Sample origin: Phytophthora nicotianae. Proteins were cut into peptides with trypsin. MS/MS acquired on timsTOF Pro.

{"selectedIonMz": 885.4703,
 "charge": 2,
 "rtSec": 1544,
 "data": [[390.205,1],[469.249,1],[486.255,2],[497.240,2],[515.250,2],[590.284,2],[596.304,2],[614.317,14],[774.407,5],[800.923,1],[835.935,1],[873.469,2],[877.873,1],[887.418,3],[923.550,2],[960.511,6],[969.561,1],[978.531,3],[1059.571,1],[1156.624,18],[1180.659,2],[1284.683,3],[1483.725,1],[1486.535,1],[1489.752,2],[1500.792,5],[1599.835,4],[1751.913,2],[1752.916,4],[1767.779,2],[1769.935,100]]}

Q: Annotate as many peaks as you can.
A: 486.255 (b5+); 590.284 (y5+); 596.304 (b6-H2O+); 614.317 (b6+); 774.407 (y7+); 835.935 (y16++); 873.469 (y8+); 960.511 (y9+); 978.531 (b10-H2O+); 1059.571 (y10+); 1156.624 (y11+); 1180.659 (b12+); 1284.683 (y12+); 1483.725 (y14-NH3+); 1599.835 (y15+); 1769.935 (precursor+)

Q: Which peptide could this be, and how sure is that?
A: VAVSQ(+0.98)QPVSVAIEADQK, 95%

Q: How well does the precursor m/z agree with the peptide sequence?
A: The expected m/z is 885.4676, making the error +3.0 ppm.